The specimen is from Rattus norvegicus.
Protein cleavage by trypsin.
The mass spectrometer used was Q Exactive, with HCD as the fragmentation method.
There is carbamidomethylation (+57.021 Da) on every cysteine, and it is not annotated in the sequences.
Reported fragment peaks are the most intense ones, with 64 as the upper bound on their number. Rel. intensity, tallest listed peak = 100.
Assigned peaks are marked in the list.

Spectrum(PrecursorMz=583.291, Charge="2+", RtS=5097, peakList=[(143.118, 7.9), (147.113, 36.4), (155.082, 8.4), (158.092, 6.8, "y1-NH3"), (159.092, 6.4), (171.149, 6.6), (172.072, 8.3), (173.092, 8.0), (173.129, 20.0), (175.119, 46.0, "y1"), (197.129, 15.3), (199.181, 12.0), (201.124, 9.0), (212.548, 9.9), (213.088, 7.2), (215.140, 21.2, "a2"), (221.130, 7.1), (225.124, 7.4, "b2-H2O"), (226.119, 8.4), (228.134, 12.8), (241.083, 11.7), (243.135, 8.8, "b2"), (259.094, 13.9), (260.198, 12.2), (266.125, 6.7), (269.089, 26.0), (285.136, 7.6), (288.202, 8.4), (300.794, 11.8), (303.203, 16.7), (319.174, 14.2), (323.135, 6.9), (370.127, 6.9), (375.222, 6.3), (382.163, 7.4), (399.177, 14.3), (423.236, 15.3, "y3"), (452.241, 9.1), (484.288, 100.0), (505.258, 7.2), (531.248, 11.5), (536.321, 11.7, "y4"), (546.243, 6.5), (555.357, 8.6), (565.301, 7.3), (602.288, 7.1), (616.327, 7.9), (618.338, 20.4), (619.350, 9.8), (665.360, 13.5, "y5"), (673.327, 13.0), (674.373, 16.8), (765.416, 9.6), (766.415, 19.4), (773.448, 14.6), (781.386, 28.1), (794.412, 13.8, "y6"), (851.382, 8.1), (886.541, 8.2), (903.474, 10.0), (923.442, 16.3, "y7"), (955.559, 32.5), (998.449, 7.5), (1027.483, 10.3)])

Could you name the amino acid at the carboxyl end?
It is arginine (R).

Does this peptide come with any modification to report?
No, none.

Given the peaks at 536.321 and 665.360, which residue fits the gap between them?
The residue mass of glutamate (E) is 129.043, which matches the gap of 129.039.

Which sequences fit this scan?
ELEEEITFR (prob. 0.99)

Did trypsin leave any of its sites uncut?
Count: 0.